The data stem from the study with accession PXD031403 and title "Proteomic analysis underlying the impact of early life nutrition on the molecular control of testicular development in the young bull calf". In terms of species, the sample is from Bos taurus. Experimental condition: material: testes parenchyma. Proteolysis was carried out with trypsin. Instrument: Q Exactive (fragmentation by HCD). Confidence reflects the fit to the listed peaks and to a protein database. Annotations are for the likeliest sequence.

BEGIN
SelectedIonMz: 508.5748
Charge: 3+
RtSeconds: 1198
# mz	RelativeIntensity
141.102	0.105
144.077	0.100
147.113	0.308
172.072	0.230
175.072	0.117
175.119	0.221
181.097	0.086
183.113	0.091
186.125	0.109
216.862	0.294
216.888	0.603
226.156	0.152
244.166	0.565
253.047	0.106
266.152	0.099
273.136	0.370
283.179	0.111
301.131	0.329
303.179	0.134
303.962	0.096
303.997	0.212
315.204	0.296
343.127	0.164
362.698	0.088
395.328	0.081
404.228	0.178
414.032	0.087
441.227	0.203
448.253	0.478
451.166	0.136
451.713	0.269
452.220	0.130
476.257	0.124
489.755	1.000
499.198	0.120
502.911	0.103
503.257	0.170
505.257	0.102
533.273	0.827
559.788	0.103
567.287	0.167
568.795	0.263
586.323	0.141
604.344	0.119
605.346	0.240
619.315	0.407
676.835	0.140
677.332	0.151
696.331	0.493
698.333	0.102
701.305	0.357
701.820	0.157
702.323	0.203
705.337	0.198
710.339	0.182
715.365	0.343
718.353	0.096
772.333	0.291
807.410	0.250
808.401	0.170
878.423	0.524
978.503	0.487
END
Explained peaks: 144.077: a2+, 172.072: b2+, 175.119: y1+, 303.179: y3+, 404.228: y4+, 441.227: y7++, 489.755: y8++, 533.273: y9++, 559.788: y10-H2O++, 567.287: y5+, 568.795: y10++, 619.315: y11++, 676.835: y12++, 677.332: y12++ isotope, 696.331: y6+, 705.337: y13++, 978.503: y8+
Peptide call: NGDTASPK(cam)EYTAGR (prob. 75%); or something unlisted (prob. 25%)
Measured neutral mass: 1522.703 Da